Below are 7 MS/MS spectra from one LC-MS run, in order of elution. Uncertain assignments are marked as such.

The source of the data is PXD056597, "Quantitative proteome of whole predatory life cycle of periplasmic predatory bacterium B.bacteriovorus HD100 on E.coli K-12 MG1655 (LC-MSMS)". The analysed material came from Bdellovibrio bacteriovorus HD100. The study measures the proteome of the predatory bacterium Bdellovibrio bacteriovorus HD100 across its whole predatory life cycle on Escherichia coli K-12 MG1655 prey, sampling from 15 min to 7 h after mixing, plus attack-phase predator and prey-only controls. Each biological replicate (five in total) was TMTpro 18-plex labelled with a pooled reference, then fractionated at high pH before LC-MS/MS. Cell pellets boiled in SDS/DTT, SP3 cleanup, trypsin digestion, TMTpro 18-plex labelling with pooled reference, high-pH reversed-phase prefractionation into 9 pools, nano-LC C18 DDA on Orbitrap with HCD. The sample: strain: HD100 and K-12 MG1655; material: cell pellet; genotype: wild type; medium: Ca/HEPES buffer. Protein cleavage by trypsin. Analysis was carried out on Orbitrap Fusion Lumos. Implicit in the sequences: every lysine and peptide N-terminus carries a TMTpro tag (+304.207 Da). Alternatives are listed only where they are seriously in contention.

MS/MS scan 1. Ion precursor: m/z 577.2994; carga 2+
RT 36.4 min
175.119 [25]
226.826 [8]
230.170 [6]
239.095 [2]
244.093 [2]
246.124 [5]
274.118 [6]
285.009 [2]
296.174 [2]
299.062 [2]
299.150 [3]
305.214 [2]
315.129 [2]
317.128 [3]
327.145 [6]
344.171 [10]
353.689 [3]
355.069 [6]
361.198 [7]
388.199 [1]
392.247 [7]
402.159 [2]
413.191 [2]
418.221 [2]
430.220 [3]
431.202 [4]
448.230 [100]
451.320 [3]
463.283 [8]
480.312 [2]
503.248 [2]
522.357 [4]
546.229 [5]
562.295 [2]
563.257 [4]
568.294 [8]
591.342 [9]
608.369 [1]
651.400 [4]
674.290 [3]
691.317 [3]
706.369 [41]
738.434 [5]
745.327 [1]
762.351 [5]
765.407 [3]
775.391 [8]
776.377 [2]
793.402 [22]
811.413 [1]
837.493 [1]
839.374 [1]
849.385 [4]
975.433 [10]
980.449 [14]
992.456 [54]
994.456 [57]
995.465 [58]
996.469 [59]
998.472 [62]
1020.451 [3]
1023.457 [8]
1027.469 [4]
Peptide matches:
1) SAQDSWR (99%)
Fragment assignments: 175.119 y1 | 361.198 y2 | 448.230 y3 | 563.257 y4 | 691.317 y5 | 762.351 y6 | 392.247 b1 | 463.283 b2 | 591.342 b3 | 706.369 b4 | 793.402 b5 | 344.171 y2-17 | 430.220 y3-18 | 431.202 y3-17 | 546.229 y4-17 | 674.290 y5-17 | 745.327 y6-17 | 775.391 b5-18 | 776.377 b5-17 | 765.407 a5 | 568.294 parent-18^2 | 315.129 int(AQD) | 402.159 int(AQDS) | 305.214 whole tag

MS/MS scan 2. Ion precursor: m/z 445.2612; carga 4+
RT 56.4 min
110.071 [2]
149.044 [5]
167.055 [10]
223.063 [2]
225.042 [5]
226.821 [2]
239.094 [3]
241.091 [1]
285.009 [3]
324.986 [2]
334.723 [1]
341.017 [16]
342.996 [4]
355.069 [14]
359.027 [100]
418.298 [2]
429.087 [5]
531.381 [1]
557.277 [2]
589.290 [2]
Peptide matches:
1) IIHVLTAHPTESR (90%)
Fragment assignments: 589.290 y5 | 418.298 b1 | 531.381 b2 | 334.723 b3^2 | 110.071 H immonium

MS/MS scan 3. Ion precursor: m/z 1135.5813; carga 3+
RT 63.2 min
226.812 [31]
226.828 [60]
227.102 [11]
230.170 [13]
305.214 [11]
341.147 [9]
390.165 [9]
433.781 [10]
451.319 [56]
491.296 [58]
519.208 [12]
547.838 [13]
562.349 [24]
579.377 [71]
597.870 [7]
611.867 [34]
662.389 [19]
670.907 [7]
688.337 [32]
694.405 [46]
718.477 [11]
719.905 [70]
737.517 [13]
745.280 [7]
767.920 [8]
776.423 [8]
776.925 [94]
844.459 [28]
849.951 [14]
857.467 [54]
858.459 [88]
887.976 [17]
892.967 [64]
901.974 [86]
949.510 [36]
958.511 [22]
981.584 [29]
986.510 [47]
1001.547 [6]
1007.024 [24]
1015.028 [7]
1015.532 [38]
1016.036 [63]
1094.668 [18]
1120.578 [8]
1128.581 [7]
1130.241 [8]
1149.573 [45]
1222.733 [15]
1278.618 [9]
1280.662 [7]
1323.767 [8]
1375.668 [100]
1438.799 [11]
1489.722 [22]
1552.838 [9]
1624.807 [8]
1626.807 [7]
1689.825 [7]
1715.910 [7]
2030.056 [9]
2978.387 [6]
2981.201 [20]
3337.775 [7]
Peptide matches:
1) KEDIQTDNYSLNPEYEYDQK (99%)
Fragment assignments: 451.319 y1 | 579.377 y2 | 694.405 y3 | 857.467 y4 | 986.510 y5 | 1149.573 y6 | 1278.618 y7 | 1375.668 y8 | 688.337 y8^2 | 1489.722 y9 | 1689.825 y11 | 737.517 b1 | 433.781 b2^2 | 981.584 b3 | 491.296 b3^2 | 1094.668 b4 | 547.838 b4^2 | 1222.733 b5 | 611.867 b5^2 | 1323.767 b6 | 662.389 b6^2 | 1438.799 b7 | 719.905 b7^2 | 1552.838 b8 | 776.925 b8^2 | 1715.910 b9 | 858.459 b9^2 | 901.974 b10^2 | 958.511 b11^2 | 2030.056 b12 | 1015.532 b12^2 | 1128.581 b14^2 | 562.349 y2-17 | 767.920 b8-18^2 | 849.951 b9-17^2 | 892.967 b10-18^2 | 949.510 b11-18^2 | 1007.024 b12-17^2 | 227.102 int(PE) | 341.147 int(NPE) | 390.165 int(PEY) | 519.208 int(PEYE) | 305.214 whole tag | 1016.036 b12^2 M+1

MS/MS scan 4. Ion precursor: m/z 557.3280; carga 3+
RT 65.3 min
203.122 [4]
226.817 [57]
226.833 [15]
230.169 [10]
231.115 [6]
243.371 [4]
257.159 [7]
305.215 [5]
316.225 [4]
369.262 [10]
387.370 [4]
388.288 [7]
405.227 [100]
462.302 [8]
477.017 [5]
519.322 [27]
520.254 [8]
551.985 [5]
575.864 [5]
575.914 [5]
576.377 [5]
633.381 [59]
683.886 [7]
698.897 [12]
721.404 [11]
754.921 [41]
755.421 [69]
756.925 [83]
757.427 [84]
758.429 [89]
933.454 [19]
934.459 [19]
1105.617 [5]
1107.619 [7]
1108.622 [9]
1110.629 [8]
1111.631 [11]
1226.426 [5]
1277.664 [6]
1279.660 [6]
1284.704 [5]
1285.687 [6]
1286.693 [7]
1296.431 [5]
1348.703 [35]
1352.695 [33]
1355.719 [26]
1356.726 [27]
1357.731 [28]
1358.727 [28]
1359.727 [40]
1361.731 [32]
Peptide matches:
1) KWNIDMVR (99%)
Fragment assignments: 405.227 y3 | 520.254 y4 | 933.454 y7 | 369.262 b1^2 | 462.302 b2^2 | 519.322 b3^2 | 575.864 b4^2 | 633.381 b5^2 | 698.897 b6^2 | 257.159 y2-17 | 305.215 whole tag | 934.459 y7 M+1

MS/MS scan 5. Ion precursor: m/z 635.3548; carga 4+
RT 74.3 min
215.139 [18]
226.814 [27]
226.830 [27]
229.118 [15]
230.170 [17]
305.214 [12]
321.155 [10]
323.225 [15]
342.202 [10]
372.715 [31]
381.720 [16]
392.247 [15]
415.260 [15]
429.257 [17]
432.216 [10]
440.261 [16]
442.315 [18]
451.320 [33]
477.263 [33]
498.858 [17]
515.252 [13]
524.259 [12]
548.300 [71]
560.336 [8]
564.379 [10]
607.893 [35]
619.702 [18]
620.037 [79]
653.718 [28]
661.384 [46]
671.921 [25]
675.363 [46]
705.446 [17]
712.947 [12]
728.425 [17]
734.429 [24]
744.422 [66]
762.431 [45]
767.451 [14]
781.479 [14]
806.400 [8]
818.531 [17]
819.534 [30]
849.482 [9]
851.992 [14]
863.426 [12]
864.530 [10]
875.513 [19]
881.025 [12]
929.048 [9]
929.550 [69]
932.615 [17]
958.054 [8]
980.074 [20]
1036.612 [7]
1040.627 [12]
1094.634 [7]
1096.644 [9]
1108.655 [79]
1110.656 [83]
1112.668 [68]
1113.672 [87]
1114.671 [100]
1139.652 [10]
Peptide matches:
1) SPADMGTTMQSMLKK (90%)
Fragment assignments: 451.320 y1 | 442.315 y2^2 | 498.858 y3^2 | 564.379 y4^2 | 607.893 y5^2 | 671.921 y6^2 | 392.247 b1 | 560.336 b3 | 675.363 b4 | 806.400 b5 | 863.426 b6 | 305.214 whole tag

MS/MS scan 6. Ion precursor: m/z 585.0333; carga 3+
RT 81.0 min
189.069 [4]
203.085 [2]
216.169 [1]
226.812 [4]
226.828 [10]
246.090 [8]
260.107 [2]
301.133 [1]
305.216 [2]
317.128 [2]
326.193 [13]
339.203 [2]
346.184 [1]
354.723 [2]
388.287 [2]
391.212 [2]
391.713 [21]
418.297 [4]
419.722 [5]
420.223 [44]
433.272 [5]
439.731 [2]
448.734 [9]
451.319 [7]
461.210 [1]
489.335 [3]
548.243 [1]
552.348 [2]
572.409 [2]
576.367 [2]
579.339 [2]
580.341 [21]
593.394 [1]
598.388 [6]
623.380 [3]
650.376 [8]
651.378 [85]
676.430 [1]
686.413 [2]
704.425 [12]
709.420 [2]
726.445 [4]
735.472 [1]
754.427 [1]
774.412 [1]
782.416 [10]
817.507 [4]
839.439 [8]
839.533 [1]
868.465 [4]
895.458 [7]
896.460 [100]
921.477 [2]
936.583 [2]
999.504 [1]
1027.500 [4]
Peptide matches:
1) IASQIPIQFK (45%)
2) IASQIPLQFK (45%)
The I/L forms fit the peaks equally well.
Fragment assignments (best match): 451.319 y1 | 598.388 y2 | 726.445 y3 | 839.533 y4 | 936.583 y5 | 418.297 b1 | 489.335 b2 | 576.367 b3 | 704.425 b4 | 817.507 b5 | 709.420 y3-17 | 686.413 b4-18 | 676.430 a4 | 305.216 whole tag

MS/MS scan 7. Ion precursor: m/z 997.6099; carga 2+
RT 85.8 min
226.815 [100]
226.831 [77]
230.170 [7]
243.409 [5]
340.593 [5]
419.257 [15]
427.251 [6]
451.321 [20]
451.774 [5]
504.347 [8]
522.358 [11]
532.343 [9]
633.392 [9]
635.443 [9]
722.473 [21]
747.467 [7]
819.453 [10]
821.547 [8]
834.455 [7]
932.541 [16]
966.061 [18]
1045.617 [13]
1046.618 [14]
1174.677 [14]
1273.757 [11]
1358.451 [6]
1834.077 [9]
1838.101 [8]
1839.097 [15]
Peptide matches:
1) NLTEGLLQVSLAK (99%)
Fragment assignments: 451.321 y1 | 522.358 y2 | 635.443 y3 | 722.473 y4 | 821.547 y5 | 419.257 b1 | 532.343 b2 | 633.392 b3 | 819.453 b5 | 932.541 b6 | 1045.617 b7 | 504.347 a2 | 1046.618 b7 M+1